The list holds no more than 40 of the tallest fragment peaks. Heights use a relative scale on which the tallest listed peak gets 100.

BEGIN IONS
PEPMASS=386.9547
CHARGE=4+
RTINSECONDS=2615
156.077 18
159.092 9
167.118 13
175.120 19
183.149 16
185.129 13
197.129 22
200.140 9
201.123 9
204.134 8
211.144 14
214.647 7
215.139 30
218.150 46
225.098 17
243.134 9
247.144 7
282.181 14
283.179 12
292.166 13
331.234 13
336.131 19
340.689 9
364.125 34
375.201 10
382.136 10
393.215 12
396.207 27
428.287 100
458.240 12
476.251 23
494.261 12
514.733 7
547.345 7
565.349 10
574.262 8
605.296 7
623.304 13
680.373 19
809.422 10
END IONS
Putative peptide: KYTTELEN(+0.98)HPLAK
Assignment confidence: very high
Theoretical neutral mass: 1543.7882 Da
Error: +1.0 ppm
Bonds covered: 10 of 12
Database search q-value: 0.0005
Stretches of unproven order: K1-Y2, A12-K13
Annotation: [(183.149, "int PL-CO"), (185.129, "int LA"), (200.140, "y2-H2O"), (201.123, "y2-NH3"), (211.144, "int PL"), (214.647, "y4^2"), (215.139, "int EL-CO"), (218.150, "y2"), (243.134, "int EL"), (282.181, "int PLA"), (283.179, "y5^2"), (292.166, "b2"), (331.234, "y3"), (340.689, "y6^2"), (364.125, "int EN(+0.98)H-H2O"), (375.201, "b3-H2O"), (382.136, "int EN(+0.98)H"), (393.215, "b3"), (396.207, "y7-H2O^2"), (428.287, "y4"), (476.251, "b4-H2O"), (494.261, "b4"), (565.349, "y5"), (605.296, "b5-H2O"), (623.304, "b5"), (680.373, "y6"), (809.422, "y7")]

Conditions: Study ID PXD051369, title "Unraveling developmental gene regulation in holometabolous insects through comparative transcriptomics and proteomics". Origin (species): Bombyx mori. Recorded for this sample: material: whole animal; time: egg, freshly laid (white); stage: egg. The sample was digested using trypsin. Spectra were acquired by HCD fragmentation; the instrument was Orbitrap Exploris 480.